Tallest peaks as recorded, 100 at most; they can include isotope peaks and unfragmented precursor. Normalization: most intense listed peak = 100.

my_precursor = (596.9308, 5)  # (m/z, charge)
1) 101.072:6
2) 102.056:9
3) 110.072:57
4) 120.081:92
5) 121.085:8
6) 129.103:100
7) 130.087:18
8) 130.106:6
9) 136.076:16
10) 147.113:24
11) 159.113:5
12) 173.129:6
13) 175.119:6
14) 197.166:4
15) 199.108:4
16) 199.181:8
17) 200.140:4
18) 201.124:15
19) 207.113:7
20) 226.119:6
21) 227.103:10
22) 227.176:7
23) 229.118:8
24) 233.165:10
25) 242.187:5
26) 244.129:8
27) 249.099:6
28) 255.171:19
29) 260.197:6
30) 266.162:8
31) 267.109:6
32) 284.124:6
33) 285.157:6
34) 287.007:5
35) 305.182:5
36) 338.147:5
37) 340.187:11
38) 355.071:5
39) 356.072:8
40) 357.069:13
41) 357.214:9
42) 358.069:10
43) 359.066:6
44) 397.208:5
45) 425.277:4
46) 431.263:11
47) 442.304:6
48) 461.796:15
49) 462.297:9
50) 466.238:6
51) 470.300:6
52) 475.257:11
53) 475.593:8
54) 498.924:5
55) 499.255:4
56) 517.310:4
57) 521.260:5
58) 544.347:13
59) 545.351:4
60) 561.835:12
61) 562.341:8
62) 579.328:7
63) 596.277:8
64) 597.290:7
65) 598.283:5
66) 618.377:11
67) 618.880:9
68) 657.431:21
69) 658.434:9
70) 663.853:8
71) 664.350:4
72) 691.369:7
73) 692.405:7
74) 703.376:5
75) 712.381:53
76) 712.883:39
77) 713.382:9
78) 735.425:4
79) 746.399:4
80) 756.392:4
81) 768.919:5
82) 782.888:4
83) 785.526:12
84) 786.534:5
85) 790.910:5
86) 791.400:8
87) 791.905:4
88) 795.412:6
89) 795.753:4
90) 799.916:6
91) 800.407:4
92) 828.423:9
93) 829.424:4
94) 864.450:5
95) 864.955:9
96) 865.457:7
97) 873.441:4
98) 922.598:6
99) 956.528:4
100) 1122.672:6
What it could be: {"KDIIKFLQEHGSDSFLAEHKLLGNIK": "firm"}
Chemical formula: C136H218N36O39
Precursor mass error: -0.2 ppm
Cleavages seen: 16 of 25
Protein's organism: Homo sapiens
Order taken from the database: K1-D2, F6-H10, G11-D13, A17-E18, G23-N24
Assignments: y1-H2O 129.103, imm. F 120.081, imm. H 110.072, y1 147.113, y6 657.431, y1-NH3 130.087, internal-DI-CO 201.124, y8++ 461.796, y5 544.347, y10++ 561.835, y7 785.526, y11++ 618.377, y4 431.263, b3-NH3 340.187, b2-NH3 227.103, b3 357.214, y16++ 864.955, imm. E 102.056, y6 isotope 658.434, y11++ isotope 618.880, y8++ isotope 462.297, y10++ isotope 562.341, b14-NH3++ 791.400, imm. F isotope 121.085, internal-II-CO 199.181, b2 244.129, internal-HK 266.162, internal-DI 229.118, y16++ isotope 865.457, internal-II 227.176, b4 470.300, y1-H2O isotope 130.106, b14++ 799.916, internal-LGN 285.157, b2-H2O 226.119, internal-EH-H2O 249.099, internal-EH 267.109, y10 1122.672, imm. Q 101.072, a4 442.304, y2 260.197, internal-AEHK 466.238, y8 922.598, y2-H2O 242.187, b14-H2O++ 790.910, y7 isotope 786.534, b15-H2O++ 864.450, internal-AEH 338.147, b14-NH3++ isotope 791.905, y13++ 735.425, y5 isotope 545.351, b5+++ 200.140, b15++ 873.441, b13++ 756.392, y9-H2O++ 517.310

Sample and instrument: The sample comes from Homo sapiens. Recorded for this sample: material: peripheral blood mononuclear cells; treatment: inflammatory stimulation plus dexamethasone; extract: nuclear proteins; method: Q Exactive LC-MS/MS. Proteolytic enzyme: trypsin. The data were collected using HCD fragmentation.